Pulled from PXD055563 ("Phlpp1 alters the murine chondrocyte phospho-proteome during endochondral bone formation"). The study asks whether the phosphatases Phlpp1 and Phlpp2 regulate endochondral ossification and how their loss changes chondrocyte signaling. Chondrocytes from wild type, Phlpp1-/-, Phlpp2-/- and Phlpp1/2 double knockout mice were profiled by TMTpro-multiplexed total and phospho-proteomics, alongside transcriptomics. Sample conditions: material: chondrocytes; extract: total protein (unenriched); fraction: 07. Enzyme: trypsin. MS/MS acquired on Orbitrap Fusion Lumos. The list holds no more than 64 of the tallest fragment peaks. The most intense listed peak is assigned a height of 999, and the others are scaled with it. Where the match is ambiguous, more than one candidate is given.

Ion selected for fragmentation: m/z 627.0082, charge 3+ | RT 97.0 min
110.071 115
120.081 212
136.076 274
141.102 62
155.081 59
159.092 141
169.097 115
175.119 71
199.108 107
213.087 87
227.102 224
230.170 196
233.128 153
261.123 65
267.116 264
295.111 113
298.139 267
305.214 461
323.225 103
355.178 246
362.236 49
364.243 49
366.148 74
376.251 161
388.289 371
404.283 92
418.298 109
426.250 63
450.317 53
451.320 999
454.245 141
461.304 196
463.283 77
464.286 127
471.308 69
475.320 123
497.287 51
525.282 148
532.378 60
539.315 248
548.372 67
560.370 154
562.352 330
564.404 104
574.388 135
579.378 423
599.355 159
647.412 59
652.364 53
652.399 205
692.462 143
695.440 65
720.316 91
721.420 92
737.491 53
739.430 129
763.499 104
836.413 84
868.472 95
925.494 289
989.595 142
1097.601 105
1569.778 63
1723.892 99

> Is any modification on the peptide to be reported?
Yes, list a TMTpro tag on K14.

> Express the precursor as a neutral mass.
By the relation M = (m/z − 1.00728) × 3, M is 1878.003 Da.

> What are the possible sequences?
1) MYAPAWVAPEALQK[TMTpro] - 0.99

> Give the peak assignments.
Y immonium: 136.08
W immonium: 159.09
a2: 267.12
b2: 295.11
internal APE: 298.14
tag ion: 305.21
internal PAW: 355.18
b3: 366.15
y1: 451.32
internal PAWV: 454.25
internal PAWVA: 525.28
y2-NH3: 562.35
y2: 579.38
y3: 692.46
b6: 720.32
y4: 763.50
y6: 989.60

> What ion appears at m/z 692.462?
m/z 692.462 corresponds to y3, i.e. the last 3 residues (LQK), charge 1+.

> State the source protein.
Scaffold protein ILK (Ilk, O55222), residues 350 to 363.

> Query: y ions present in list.
y1, y2, y3, y4 and y6.

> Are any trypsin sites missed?
The peptide contains none.